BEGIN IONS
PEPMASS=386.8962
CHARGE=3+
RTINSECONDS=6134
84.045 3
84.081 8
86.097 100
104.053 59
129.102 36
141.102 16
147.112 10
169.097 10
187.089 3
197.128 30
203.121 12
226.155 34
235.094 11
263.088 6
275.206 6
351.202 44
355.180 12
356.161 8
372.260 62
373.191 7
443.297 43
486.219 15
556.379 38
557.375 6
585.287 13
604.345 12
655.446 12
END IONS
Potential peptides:
1) QLMMVIAPKK [0.99]
Formula: C52H95N13O12S2 | Monoisotopic mass: 1157.6665 Da | Bonds covered: 7 of 9 | Protein match: Translation initiation factor IF-3 (infC, Q88K26) | Location: 172-181 | Taxon: Pseudomonas putida | Measured neutral mass: 1157.667 Da | Stretches of unproven order: Q1-M3
Fragment ions:
m/z 147.112: y1 +K
m/z 275.206: y2 +K
m/z 372.260: y3 +P
m/z 443.297: y4 +A
m/z 556.379: y5 +I
m/z 655.446: y6 +V
m/z 373.191: b3 +QLM
m/z 129.102: y1-H2O
m/z 355.180: b3-H2O
m/z 356.161: b3-NH3
m/z 486.219: b4-H2O
m/z 585.287: b5-H2O
m/z 141.102: int. AP-CO
m/z 169.097: int. AP
m/z 226.155: int. PK
m/z 235.094: int. MM-CO
m/z 263.088: int. MM
m/z 84.045: imm Q-NH3
m/z 84.081: imm K-NH3
m/z 86.097: imm L/I
m/z 104.053: imm M

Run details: The sample was sourced from Pseudomonas putida KT2440. Sample conditions: strain: PaW85 (KT2440 isogenic); material: whole cells; genotype: wild type; medium: M9 glucose + casamino acids; time: mid-log phase. Peptides were generated by digestion with trypsin. The instrument was LTQ Orbitrap XL.